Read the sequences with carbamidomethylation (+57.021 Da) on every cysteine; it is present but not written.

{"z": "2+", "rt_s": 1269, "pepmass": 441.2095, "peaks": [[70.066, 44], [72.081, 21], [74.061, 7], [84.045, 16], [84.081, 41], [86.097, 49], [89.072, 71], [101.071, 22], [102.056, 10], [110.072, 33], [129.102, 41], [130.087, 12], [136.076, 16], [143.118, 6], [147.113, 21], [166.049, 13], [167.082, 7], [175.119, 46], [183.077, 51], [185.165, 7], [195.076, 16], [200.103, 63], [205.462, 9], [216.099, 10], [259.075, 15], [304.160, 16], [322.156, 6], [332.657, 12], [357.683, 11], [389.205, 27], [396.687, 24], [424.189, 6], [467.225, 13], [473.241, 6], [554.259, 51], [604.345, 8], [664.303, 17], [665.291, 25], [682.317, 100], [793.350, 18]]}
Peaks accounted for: y5 (682.32), b2 (200.10), y4 (554.26), b2-NH3 (183.08), y1 (175.12), y5-NH3 (665.29), y6-H2O^2 (396.69), Imm-Q (101.07), y6-NH3 (793.35), y5-H2O (664.30), Imm-Y (136.08), Imm-E-H2O (84.05), y2 (304.16), y3 (467.23), y5-H2O^2 (332.66), QS internal (216.10), Imm-E (102.06)
Rank 1: AQQSYER
Estimated confidence: near certain
Chemical formula: C36H56N12O14 | Theoretical neutral mass: 880.4039 Da | Matched intensity: 52% | Precursor neutral mass: 880.404 Da | Order taken from the database: A1-Q2

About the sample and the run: Source organism: Homo sapiens. The study examines how H3.3K27M oncohistones drive CREB5/ID1 expression to sustain stem-like states in diffuse intrinsic pontine glioma cells, and how CREB5 cooperates with BRG1. Flag-tag immunoprecipitation coupled with mass spectrometry was used to identify interaction partners of a Flag-tagged bait, compared with an empty-vector control. Sample conditions: material: anti-Flag immunoprecipitate from whole-cell lysate; extract: Flag affinity pull-down, SDS-PAGE gel bands. The proteins underwent trypsin digestion. Instrument and fragmentation method: Q Exactive HF, HCD.